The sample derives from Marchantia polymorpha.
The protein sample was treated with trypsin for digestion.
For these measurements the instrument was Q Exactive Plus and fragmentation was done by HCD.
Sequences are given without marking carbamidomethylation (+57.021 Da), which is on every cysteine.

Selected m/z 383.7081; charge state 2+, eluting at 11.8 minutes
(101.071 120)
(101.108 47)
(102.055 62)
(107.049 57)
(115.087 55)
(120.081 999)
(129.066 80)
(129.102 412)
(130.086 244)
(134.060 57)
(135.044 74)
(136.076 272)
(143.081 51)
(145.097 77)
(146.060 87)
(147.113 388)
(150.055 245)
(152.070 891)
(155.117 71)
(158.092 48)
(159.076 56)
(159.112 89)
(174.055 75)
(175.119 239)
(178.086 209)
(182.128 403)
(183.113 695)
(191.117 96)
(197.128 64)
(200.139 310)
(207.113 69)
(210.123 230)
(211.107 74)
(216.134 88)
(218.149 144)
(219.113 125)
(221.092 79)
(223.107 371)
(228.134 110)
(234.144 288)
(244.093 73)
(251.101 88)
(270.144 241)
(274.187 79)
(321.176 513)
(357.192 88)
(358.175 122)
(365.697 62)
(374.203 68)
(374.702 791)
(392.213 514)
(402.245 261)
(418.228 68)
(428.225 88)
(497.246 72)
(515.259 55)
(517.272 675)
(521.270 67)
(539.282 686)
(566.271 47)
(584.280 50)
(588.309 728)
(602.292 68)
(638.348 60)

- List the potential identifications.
  QVFASSK
Chance of being right: 0.99
Other candidates: -

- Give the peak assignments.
  101.071 = a1 | 101.108 = imm(K) | 120.081 = imm(F) | 129.102 = y1-H2O | 130.086 = y1-NH3 | 147.113 = y1 | 159.076 = int. AS | 191.117 = int. FA-CO | 200.139 = a2 | 210.123 = b2-H2O | 211.107 = b2-NH3 | 216.134 = y2-H2O | 219.113 = int. FA | 228.134 = b2 | 234.144 = y2 | 270.144 = y5++ | 321.176 = y3 | 357.192 = b3-H2O | 358.175 = b3-NH3 | 374.203 = y4-H2O | 374.702 = parent-H2O++ | 392.213 = y4 | 428.225 = b4-H2O | 515.259 = b5-H2O | 521.270 = y5-H2O | 539.282 = y5 | 602.292 = b6-H2O | 638.348 = y6

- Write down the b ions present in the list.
  b2.